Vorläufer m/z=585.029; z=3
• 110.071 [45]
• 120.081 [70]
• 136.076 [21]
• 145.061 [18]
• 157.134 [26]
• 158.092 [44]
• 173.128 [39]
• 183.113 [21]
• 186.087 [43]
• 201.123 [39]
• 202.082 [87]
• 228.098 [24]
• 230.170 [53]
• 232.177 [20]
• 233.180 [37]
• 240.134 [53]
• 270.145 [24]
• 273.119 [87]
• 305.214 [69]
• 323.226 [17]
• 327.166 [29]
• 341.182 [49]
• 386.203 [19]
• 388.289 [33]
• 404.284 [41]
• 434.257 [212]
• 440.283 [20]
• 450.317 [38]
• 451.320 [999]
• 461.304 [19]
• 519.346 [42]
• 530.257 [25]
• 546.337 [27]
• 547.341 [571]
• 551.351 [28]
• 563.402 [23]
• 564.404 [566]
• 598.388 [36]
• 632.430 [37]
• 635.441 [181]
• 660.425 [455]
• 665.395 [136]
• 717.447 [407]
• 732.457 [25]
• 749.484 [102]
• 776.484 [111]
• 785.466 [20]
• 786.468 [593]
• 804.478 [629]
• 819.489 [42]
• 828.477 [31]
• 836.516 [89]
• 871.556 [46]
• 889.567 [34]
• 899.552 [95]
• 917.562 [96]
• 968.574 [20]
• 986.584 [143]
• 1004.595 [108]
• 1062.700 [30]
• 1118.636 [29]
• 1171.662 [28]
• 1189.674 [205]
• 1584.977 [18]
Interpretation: [+304.2071]-EIIGSLSNAIK[+304.2071], 0.99
Mods: a TMTpro tag on the N-terminus and a TMTpro tag on K11
Chemical formula: C66[13C]14H139N15[15N]4O23
Monoisotopic mass: 1752.0642 Da
Bond coverage: 10 of 10
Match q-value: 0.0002
Order not fixed by the main ion series: none
Peak annotations:
mz,ion
145.06,int GS
158.09,int NA-CO
173.13,int SL-CO
183.11,int SL-H2O
186.09,int NA
201.12,int SL
202.08,int SN
273.12,int SNA
305.21,whole tag
386.20,int LSNA
434.26,b1
451.32,y1
519.35,a2
547.34,b2
564.40,y2
632.43,a3
635.44,y3
660.43,b3
717.45,b4
732.46,y4-NH3
749.48,y4
776.48,a5
786.47,b5-H2O
804.48,b5
819.49,y5-NH3
836.52,y5
889.57,a6
899.55,b6-H2O
917.56,b6
986.58,b7-H2O
1004.60,b7
1118.64,b8
1171.66,b9-H2O
1189.67,b9

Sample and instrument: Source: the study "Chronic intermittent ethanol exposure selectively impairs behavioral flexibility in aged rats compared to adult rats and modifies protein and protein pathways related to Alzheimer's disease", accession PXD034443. The sample material stems from Rattus norvegicus. The protein sample was treated with trypsin for digestion. Spectrometer: Q Exactive HF.